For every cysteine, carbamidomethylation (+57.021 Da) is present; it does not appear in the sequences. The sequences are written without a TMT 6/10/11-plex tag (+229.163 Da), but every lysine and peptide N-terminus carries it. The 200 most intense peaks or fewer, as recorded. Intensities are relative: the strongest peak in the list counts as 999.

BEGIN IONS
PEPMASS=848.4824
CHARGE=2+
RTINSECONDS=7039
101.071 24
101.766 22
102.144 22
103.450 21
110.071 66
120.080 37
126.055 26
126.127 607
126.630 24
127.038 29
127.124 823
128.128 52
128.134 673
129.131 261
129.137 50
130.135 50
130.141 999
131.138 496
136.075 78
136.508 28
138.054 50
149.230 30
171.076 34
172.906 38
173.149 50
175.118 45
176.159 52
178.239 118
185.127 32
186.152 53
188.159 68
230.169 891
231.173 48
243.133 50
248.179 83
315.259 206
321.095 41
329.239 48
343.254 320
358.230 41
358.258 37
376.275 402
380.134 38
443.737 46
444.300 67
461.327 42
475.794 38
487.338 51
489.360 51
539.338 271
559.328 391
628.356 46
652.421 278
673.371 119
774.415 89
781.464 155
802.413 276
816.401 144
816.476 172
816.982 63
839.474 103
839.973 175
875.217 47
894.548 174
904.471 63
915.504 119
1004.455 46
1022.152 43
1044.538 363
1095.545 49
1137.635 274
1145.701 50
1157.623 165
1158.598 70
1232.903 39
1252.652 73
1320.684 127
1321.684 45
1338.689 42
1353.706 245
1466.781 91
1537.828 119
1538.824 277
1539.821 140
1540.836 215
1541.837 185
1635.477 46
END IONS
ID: ITDNELELYK (0.99)
Elemental formula: C71[13C]8H128N14[15N]2O24 | Precursor mass error: +0.4 ppm | Matched intensity: 74% | Bonds covered: 9 of 9 | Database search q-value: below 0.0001 | Protein match: Solute carrier family 12 member 2 (SLC12A2, A0ABI7YV03) | Position in protein: 1126-1135 | Protein's organism: Felis catus
Peak labels:
376.275 → y1
539.338 → y2
652.421 → y3
781.464 → y4
894.548 → y5
1137.635 → y7
1252.652 → y8
1353.706 → y9
343.254 → b1
444.300 → b2
559.328 → b3
673.371 → b4
802.413 → b5
915.504 → b6
1044.538 → b7
1157.623 → b8
1320.684 → b9
315.259 → a1
774.415 → a5
839.474 → precursor-18^2
839.973 → precursor-17^2
243.133 → EL internal
136.075 → imm(Y)
230.169 → cleaved tag
126.127 → tag reporter
127.124 → tag reporter
128.128 → tag reporter
128.134 → tag reporter
129.131 → tag reporter
129.137 → tag reporter
130.135 → tag reporter
130.141 → tag reporter
131.138 → tag reporter
231.173 → cleaved tag isotope
1321.684 → b9 isotope

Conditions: The material is from Felis catus. Sample details: material: kidney cortex. Proteolytic enzyme: trypsin. Spectra were acquired on Orbitrap Fusion Lumos.